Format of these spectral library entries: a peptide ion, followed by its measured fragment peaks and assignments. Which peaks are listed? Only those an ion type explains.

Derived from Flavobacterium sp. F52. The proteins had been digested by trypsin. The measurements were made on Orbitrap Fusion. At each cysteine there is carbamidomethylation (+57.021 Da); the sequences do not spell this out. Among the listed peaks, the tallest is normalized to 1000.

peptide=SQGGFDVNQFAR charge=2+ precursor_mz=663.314
393.224 | 124 y3; 521.280 | 166 y4
610.791 | 121 y11-H2O++; 635.322 | 691 y5
654.316 | 92 p-H2O++; 654.801 | 221 p-NH3++
734.393 | 507 y6; 849.419 | 672 y7
996.489 | 226 y8; 1053.505 | 345 y9
1110.529 | 1000 y10
ID confidence: 0.99

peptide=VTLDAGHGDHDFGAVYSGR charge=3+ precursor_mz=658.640
429.231 | 111 b4; 482.235 | 198 y4
554.242 | 67 y16+++; 554.758 | 84 y10++
559.745 | 203 b11++; 581.303 | 238 y5
591.932 | 244 y17+++; 592.267 | 399 y17+++ isotope
625.616 | 364 y18+++; 625.950 | 479 y18+++ isotope
640.786 | 132 y12++; 652.338 | 104 y6
652.641 | 121 p-H2O+++; 652.967 | 191 p-NH3+++
697.306 | 157 b14++; 709.318 | 134 y13++
709.359 | 485 y7; 709.818 | 168 y13++ isotope
737.824 | 327 y14++; 738.324 | 332 y14++ isotope
746.848 | 78 b15++; 773.344 | 534 y15++
822.349 | 71 y16-NH3++; 830.857 | 732 y16++
856.427 | 217 y8; 887.398 | 805 y17++
887.898 | 1000 y17++ isotope; 928.914 | 92 y18-H2O++
937.921 | 589 y18++; 971.455 | 113 y9
ID confidence: 0.99